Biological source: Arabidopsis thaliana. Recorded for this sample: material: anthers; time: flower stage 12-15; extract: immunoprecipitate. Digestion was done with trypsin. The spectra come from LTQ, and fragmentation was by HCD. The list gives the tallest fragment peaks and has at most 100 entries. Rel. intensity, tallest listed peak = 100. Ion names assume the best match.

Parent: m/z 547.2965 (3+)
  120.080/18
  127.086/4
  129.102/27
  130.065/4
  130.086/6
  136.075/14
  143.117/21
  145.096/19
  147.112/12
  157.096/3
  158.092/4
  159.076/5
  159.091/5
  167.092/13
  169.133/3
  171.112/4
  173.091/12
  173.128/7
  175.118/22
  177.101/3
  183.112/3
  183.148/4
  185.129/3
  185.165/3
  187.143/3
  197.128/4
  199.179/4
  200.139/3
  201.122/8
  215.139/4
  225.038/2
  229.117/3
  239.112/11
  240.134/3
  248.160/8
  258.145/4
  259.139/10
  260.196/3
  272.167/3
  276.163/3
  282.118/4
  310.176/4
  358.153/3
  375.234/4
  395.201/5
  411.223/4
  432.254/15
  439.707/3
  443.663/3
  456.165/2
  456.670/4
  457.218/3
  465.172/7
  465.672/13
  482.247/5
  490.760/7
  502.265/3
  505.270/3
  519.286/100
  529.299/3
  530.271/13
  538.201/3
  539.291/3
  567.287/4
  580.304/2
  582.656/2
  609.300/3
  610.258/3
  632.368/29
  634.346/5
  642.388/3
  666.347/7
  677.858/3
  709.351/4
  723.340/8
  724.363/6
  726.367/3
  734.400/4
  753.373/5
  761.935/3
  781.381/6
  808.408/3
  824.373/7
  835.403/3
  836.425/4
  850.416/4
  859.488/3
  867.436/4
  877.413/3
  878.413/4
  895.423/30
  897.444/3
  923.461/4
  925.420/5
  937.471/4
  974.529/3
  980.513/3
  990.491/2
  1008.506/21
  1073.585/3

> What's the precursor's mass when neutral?
From (m/z − 1.00728) × 3 we get 1638.868 Da.

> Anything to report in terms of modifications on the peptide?
Yes, carbamidomethylation on H5.

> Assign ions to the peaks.
y1	175.12
y2	276.16
y3	375.23
y4	432.25
y5	519.29
y6	632.37
y8	859.49
y9	974.53
y10	1073.59
y11²⁺	634.35
y12²⁺	677.86
y13²⁺	734.40
b2	173.09
b5	567.29
b6	666.35
b7	781.38
b8	895.42
b9	1008.51
y1-NH3	158.09
y2-NH3	259.14
y5-NH3	502.27
b8-H2O	877.41
b8-NH3²⁺	439.71
b9-H2O	990.49
a2	145.10
a5	539.29
a9	980.51
GV-CO internal	129.10
GV internal	157.10
LS-CO internal	173.13
LS-H2O internal	183.11
AL internal	185.13
LS internal	201.12
ISG-H2O internal	240.13
ISG internal	258.15
SH[Carbamidomethyl] internal	282.12
LSH[Carbamidomethyl] internal	395.20

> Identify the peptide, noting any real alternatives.
TALSH[Carbamidomethyl]VDNLISGVTR
How sure: 90%

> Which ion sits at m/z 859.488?
Ion y8 is the peak at m/z 859.488: the last 8 residues (NLISGVTR), charge 1+.

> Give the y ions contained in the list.
y1, y2, y3, y4, y5, y6, y8, y9, y10, y11, y12 and y13.

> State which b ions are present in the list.
b2, b5, b6, b7, b8 and b9.